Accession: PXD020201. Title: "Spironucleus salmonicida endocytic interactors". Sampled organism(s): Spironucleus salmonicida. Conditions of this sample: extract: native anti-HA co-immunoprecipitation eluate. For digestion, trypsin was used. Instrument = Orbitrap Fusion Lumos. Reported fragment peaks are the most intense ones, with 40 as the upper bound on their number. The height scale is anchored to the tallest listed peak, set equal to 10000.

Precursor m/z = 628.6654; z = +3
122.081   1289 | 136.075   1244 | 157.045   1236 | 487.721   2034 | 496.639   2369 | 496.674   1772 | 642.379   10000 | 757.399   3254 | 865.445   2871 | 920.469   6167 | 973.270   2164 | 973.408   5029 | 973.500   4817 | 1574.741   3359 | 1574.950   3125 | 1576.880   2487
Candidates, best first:
  YVKMTELVYDPDVIAK | probable, 90%
PTMs: none
Formula: C87H138N18O26S
Monoisotopic mass: 1882.9750 Da
Precursor error: -0.4 ppm
Source protein: Clathrin heavy chain (SS50377_14164, V6LQ88)
Location: 1174-1189
Species: Spironucleus salmonicida
Observed mass: 1882.974 Da
Residues whose order the peaks leave open: Y1-L7, P11-K16
Ion assignments:
122.081   1289 [unknown] | 136.075   1244 [immonium Y] | 157.045   1236 [unknown] | 487.721   2034 [unknown] | 496.639   2369 [unknown] | 496.674   1772 [unknown] | 642.379   10000 [y6] | 757.399   3254 [y7] | 865.445   2871 [b7] | 920.469   6167 [y8] | 973.270   2164 [unknown] | 973.408   5029 [unknown] | 973.500   4817 [unknown] | 1574.741   3359 [unknown] | 1574.950   3125 [unknown] | 1576.880   2487 [unknown]